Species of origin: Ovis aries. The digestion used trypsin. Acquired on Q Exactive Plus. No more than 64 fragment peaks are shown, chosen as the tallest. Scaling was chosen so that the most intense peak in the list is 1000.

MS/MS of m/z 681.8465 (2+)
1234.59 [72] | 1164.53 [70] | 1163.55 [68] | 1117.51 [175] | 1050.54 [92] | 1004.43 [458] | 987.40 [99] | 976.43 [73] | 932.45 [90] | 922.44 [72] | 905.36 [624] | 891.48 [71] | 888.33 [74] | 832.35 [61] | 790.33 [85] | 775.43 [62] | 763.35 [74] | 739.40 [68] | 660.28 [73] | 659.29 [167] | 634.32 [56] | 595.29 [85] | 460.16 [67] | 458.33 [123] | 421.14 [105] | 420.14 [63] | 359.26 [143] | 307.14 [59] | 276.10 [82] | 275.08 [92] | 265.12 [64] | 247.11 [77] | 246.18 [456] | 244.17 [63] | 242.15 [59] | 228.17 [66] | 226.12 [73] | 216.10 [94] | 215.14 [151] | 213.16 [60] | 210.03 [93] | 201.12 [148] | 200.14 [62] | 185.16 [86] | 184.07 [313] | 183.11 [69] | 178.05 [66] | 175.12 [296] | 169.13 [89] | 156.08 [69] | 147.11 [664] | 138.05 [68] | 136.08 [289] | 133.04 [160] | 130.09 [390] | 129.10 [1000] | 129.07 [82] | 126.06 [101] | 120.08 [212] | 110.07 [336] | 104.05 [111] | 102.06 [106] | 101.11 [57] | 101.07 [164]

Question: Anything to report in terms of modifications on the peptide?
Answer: Reportable modification: yes; carbamidomethylation on C4.

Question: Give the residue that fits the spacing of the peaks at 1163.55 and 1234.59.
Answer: The residue matching the gap of 71.04 is alanine (A), residue mass 71.04.

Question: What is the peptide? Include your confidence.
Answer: KANC[Carbamidomethyl]NAMDVIVK (prob. 0.99)

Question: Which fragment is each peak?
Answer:
a1	101.11
imm(M)	104.05
y1-H2O	129.10
y1-NH3	130.09
imm(C(cam))	133.04
y1	147.11
b2-NH3	183.11
int VI-CO	185.16
b2	200.14
int VI	213.16
y2-H2O	228.17
y2	246.18
int NC[Carbamidomethyl]	275.08
y3	359.26
y4	458.33
int ANC[Carbamidomethyl]N	460.16
b6	659.29
y7	775.43
b7	790.33
b8-NH3	888.33
b8	905.36
a9	976.43
b9-NH3	987.40
b9	1004.43
b10	1117.51
y10	1163.55
y11	1234.59

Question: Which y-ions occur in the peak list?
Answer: y1, y2, y3, y4, y7, y10 and y11.

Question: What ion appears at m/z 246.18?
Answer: The peak at m/z 246.18 comes from y2, that is, the last 2 residues (VK), charge 1+.

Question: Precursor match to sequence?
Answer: The calculated value is m/z 681.8470, and the resulting error is -0.8 ppm.

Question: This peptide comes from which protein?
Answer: Deoxyribonuclease 1L3 (DNASE1L3, A0AC11BCH0), residues 36 to 47 (other genes whose proteins hold it: 1).